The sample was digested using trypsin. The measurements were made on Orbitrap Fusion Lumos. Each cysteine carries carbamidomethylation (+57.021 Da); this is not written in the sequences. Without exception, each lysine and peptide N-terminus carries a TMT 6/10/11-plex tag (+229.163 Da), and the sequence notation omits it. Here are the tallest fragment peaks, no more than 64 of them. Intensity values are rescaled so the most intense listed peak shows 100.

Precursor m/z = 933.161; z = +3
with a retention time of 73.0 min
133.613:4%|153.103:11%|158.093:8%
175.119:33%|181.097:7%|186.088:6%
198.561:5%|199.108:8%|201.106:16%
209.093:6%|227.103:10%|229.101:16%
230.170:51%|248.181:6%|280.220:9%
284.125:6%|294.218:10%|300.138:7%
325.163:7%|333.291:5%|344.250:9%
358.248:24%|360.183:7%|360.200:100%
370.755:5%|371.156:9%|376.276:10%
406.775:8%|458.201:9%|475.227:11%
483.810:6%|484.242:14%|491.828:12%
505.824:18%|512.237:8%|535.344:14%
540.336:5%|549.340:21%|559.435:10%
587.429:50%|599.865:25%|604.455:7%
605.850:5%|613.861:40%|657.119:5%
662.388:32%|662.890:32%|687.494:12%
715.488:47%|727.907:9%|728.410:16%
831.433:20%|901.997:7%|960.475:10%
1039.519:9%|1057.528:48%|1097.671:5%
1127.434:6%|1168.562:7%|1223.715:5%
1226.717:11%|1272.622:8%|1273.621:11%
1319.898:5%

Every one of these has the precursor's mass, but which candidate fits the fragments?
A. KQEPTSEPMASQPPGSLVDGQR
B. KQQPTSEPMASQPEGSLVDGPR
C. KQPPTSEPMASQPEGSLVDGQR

Option: C; peptide: KQPPTSEPMASQPEGSLVDGQR. Matched b and y ions by option: 8 for A, 5 for B and 19 for C.

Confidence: 99%
Ions assigned:
175.119  y1
360.200  y3
475.227  y4
831.433  y8
960.475  y9
1057.528  y10
1272.622  y12
587.429  b1
294.218  b1++
715.488  b2
358.248  b2++
406.775  b3++
505.824  b5++
1097.671  b6
549.340  b6++
1226.717  b7
613.861  b7++
662.388  b8++
727.907  b9++
158.093  y1-NH3
458.201  y4-NH3
1039.519  y10-H2O
1168.562  y11-NH3
540.336  b6-H2O++
559.435  a1
687.494  a2
181.097  internal PT-H2O
186.088  internal GQ
199.108  internal PT
201.106  internal PM-CO
209.093  internal EP-H2O
227.103  internal EP
229.101  internal PM
284.125  internal PEG
300.138  internal PMA
371.156  internal PEGS
484.242  internal PEGSL
512.237  internal PPTSE
230.170  tag ion
662.890  b8++ 13C
1273.621  y12 13C